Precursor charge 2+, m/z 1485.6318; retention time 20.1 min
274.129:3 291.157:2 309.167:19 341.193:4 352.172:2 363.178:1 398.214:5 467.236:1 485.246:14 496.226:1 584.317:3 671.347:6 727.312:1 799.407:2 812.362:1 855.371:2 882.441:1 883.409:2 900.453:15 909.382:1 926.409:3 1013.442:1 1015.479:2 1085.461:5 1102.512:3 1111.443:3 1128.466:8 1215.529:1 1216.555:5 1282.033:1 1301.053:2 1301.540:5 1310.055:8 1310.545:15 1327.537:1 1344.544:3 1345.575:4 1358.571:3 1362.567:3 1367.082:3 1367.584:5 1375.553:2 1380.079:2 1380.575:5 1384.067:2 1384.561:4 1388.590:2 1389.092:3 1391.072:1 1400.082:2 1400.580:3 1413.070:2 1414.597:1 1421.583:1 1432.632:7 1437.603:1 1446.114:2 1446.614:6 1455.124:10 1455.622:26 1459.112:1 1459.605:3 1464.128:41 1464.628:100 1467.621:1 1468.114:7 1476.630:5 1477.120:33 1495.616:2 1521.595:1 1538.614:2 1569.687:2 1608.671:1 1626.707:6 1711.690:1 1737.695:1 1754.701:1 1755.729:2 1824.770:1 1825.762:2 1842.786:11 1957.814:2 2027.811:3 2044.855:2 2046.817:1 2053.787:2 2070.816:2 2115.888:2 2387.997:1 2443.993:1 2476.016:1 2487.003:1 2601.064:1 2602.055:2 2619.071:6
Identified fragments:
| m/z | ion |
|---|---|
| 341.19 | y(3) |
| 398.21 | y(4) |
| 485.25 | y(5) |
| 584.32 | y(6) |
| 671.35 | y(7) |
| 799.41 | y(8) |
| 900.45 | y(9) |
| 1015.48 | y(10) |
| 1102.51 | y(11) |
| 1216.56 | y(12) |
| 1432.63 | y(14) |
| 1569.69 | y(15) |
| 1626.71 | y(16) |
| 1842.79 | y(18) |
| 1957.81 | y(19) |
| 2044.86 | y(20) |
| 2115.89 | y(21) |
| 2388.00 | y(24) |
| 2619.07 | y(27) |
| 1310.06 | y(27)^2+ |
| 1388.59 | y(28)^2+ |
| 352.17 | b(3) |
| 496.23 | b(5) |
| 727.31 | b(8) |
| 855.37 | b(9) |
| 926.41 | b(10) |
| 1013.44 | b(11) |
| 1128.47 | b(12) |
| 1344.54 | b(14) |
| 1538.61 | b(16) |
| 1754.70 | b(18) |
| 2070.82 | b(21) |
| 1384.07 | b(28)^2+ |
| 467.24 | y(5)-H2O |
| 882.44 | y(9)-H2O |
| 1824.77 | y(18)-H2O |
| 1825.76 | y(18)-NH3 |
| 2027.81 | y(20)-NH3 |
| 2601.06 | y(27)-H2O |
| 2602.06 | y(27)-NH3 |
| 1301.54 | y(27)-NH3^2+ |
| 1380.08 | y(28)-NH3^2+ |
| 909.38 | b(10)-NH3 |
| 1111.44 | b(12)-NH3 |
| 1521.60 | b(16)-NH3 |
| 2053.79 | b(21)-NH3 |
| 1375.55 | b(28)-NH3^2+ |
| 1476.63 | prec-H2O^2+ |
| 1477.12 | prec-NH3^2+ |
| 1310.55 | y(27)^2+ isotope |
| 1380.58 | y(28)-NH3^2+ isotope |
| 1384.56 | b(28)^2+ isotope |
| 1389.09 | y(28)^2+ isotope |
Candidate: GHR[+0.9840]GSSGSQASDSEGHSENSDTQSVSGHGK (probable, 90%)
Modified residues: citrullination on R3
Calculated mass: 2969.2368 Da
Intensity explained: 45%
Organism: Homo sapiens
Order not shown by the fragments: G1-H2, G4-S5, G7-S8, S13-E14, S17-E18, G29-K30

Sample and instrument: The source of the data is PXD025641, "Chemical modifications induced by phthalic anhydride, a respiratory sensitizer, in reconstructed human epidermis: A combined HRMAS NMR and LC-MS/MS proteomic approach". Taxonomy: Homo sapiens. Proteins were proteolysed with trypsin. Instrument of acquisition: Q Exactive HF.